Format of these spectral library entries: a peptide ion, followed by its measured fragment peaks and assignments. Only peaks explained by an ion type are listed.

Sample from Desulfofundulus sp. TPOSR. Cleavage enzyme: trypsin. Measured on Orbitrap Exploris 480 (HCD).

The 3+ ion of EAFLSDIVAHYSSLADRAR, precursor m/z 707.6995
(102.056,5) = a_1
(110.071,3) = Imm-H
(120.081,41) = Imm-F
(136.076,4) = Imm-Y
(173.092,12) = a_2
(175.119,4) = y_1
(183.077,6) = b_2-H2O
(201.088,30) = b_2
(201.123,3) = internal-LS
(233.165,9) = internal-FL-CO
(261.161,3) = internal-FL
(316.150,4) = internal-LSD
(330.145,6) = b_3-H2O
(348.155,18) = b_3
(402.258,8) = y_3
(443.232,3) = b_4-H2O
(591.979,4) = y_16^3
(592.315,5) = y_16^3+i
(615.311,3) = y_11-NH3^2
(623.822,19) = y_11^2
(673.354,23) = y_12^2
(701.692,7) = parent-H2O^3
(729.898,23) = y_13^2
(778.408,4) = y_14-H2O^2
(778.896,4) = y_14-NH3^2
(787.412,25) = y_14^2
(787.911,27) = y_14^2+i
(821.922,5) = y_15-H2O^2
(822.416,12) = y_15-NH3^2
(830.927,100) = y_15^2
(878.965,3) = y_16-NH3^2
(887.470,43) = y_16^2
(961.006,23) = y_17^2
(996.515,5) = y_18^2
Certainty: 99%